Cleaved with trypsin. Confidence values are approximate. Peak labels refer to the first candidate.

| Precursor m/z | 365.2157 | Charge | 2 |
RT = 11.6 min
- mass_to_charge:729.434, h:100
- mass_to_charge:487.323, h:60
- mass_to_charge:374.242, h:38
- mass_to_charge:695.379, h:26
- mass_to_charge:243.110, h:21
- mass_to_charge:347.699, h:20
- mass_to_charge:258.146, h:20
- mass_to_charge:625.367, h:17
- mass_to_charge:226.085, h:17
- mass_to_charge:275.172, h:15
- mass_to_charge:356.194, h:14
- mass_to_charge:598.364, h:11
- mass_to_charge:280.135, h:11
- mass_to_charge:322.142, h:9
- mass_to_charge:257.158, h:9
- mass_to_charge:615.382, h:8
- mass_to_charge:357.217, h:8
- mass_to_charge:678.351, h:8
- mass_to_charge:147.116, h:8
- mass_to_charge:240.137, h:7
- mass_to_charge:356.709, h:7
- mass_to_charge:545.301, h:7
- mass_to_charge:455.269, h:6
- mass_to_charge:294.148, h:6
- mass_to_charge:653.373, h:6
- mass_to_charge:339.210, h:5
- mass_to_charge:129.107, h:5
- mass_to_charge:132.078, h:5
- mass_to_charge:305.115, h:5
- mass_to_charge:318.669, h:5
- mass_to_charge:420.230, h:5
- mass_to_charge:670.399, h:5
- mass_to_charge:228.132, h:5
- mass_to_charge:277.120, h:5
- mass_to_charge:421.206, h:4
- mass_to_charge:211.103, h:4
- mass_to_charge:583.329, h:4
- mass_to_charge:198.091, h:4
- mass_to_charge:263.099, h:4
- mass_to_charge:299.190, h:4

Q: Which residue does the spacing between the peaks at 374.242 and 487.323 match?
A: The step is 113.081; leucine or isoleucine (L/I) has residue mass 113.084 and matches it.

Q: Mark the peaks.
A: 374.242 -> y4, 487.323 -> y5 +L, 615.382 -> y6 +Q, 243.110 -> b2 +NQ, 356.194 -> b3 +L, 583.329 -> b6 +AGV, 357.217 -> y4-NH3, 598.364 -> y6-NH3, 226.085 -> b2-NH3, 356.709 -> parent-NH3²⁺

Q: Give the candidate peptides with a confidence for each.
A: NQLAGVK (confidence 0.90)